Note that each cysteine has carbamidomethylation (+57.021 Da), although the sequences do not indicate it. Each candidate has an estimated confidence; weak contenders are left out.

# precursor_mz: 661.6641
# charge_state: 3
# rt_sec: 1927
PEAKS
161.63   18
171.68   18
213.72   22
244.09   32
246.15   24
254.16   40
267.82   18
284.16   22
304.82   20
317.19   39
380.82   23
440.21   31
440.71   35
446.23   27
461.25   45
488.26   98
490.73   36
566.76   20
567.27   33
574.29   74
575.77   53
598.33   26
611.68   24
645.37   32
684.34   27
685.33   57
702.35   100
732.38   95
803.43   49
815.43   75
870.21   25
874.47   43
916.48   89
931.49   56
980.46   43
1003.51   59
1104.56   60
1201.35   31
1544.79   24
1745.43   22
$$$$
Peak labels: y2+ 246.15, b2+ 254.16, y3+ 317.19, b7++ 440.21, b7++ M+1 440.71, y4+ 446.23, b4+ 488.26, b8++ 490.73, y5+ 574.29, b10-H2O++ 575.77, y6-H2O+ 684.34, y6-NH3+ 685.33, y6+ 702.35, b6+ 732.38, y7+ 815.43, y8+ 916.48, b8+ 980.46, y9+ 1003.51, y10+ 1104.56
Possible peptides: {"RPYAPFM[+15.9949]TSTLQQEAAR": "99%"}
Modified residues: oxidation on M7 | Chemical formula: C86H135N25O27S | Bond coverage: 12 of 16 | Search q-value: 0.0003

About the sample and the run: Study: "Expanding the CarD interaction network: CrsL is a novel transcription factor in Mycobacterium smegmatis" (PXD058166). The sample is from Mycolicibacterium smegmatis. Recorded for this sample: material: cells; genotype: ApeB-FLAG; treatment: anhydrotetracycline induction; dose: 10 ng/mL anhydrotetracycline; time: exponential phase (6 h); medium: Middlebrook 7H9 with 0.2% glycerol and 0.05% Tween 80; extract: anti-FLAG immunoprecipitation eluate. Proteins were cut into peptides with trypsin. Instrument: Orbitrap Fusion Lumos; fragmentation: HCD.